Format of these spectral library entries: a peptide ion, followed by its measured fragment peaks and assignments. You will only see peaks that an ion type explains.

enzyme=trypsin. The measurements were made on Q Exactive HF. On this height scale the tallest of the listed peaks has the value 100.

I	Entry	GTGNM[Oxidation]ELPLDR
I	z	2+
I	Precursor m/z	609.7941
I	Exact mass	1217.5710
|No.|mass/charge|abundance|assignment|
|-----|-----|-----|-----|
|1|131.081|4|a2|
|2|159.076|5|b2|
|3|175.119|33|y1|
|4|198.087|12|b3-H2O|
|5|290.146|5|y2|
|6|403.229|4|y3|
|7|483.257|4|y4-NH3|
|8|500.282|100|y4|
|9|613.366|31|y5|
|10|701.292|5|b7-H2O|
|11|724.397|5|y6-H2O|
|12|742.408|23|y6|
|13|825.446|9|y7-CH4SO|
|14|889.444|4|y7|
ID confidence: 99%

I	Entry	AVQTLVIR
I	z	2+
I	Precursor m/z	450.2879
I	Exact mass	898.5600
|No.|mass/charge|abundance|assignment|
|-----|-----|-----|-----|
|1|101.071|34|Imm-Q|
|2|143.118|100|a2|
|3|158.092|23|y1-NH3|
|4|171.113|38|b2|
|5|175.119|83|y1|
|6|271.175|7|a3|
|7|288.202|33|y2|
|8|299.171|12|b3|
|9|356.229|59|y6-H2O^2|
|10|387.270|29|y3|
|11|500.354|25|y4|
|12|601.401|57|y5|
|13|711.446|8|y6-H2O|
|14|729.462|75|y6|
ID confidence: 99%